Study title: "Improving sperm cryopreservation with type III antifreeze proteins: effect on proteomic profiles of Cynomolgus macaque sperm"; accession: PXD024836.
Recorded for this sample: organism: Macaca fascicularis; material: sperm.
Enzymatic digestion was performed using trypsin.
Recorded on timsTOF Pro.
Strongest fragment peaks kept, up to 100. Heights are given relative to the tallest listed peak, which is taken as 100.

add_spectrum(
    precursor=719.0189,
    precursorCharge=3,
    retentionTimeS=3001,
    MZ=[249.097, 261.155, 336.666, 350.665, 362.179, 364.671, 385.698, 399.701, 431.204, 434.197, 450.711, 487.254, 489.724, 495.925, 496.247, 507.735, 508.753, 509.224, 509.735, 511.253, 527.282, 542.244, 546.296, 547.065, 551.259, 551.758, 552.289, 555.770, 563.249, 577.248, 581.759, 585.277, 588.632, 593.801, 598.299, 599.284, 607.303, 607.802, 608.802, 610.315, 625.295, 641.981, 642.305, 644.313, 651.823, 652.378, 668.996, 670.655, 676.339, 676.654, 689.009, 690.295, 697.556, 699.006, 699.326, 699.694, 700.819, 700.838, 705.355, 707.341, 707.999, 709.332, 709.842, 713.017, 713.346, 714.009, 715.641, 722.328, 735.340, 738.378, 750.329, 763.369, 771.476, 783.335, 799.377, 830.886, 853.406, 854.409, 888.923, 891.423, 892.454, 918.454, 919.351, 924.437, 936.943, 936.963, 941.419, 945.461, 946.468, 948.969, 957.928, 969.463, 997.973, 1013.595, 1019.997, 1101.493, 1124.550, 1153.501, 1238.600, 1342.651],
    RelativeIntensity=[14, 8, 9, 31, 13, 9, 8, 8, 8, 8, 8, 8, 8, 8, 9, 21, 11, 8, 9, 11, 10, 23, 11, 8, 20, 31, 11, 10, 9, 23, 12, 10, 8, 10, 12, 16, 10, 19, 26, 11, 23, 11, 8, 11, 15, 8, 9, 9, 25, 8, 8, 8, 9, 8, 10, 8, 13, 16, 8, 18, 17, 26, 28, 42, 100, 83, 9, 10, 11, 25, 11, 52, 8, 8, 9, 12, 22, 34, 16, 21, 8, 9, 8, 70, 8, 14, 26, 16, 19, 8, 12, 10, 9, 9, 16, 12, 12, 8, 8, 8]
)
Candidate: QHLSNHVTNSLADLEAFMK [90%]
PTMs: none
Theoretical neutral mass: 2154.0528 Da
Bond coverage: 9 of 18
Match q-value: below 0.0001
Neutral mass: 2154.035 Da
Stretches of unproven order: Q1-H2, S4-T8, S10-L11, A16-K19
Ion assignments:
249.097 → b(2)-NH3
362.179 → b(3)-NH3
399.701 → b(7)-H2O^2
450.711 → b(8)-NH3^2
496.247 → y(4)
507.735 → b(9)-NH3^2
563.249 → b(5)-NH3
607.303 → b(11)-H2O^2
625.295 → y(5)
651.823 → b(12)^2
699.326 → b(6)-H2O
700.819 → b(13)-NH3^2
709.332 → b(13)^2
713.017 → prec-H2O^3
713.346 → prec-NH3^3
738.378 → y(6)
799.377 → b(7)-NH3
853.406 → y(7)
888.923 → y(16)^2
924.437 → y(8)
936.963 → y(17)-NH3^2
945.461 → y(17)^2
1101.493 → b(10)-NH3
1124.550 → y(10)
1238.600 → y(11)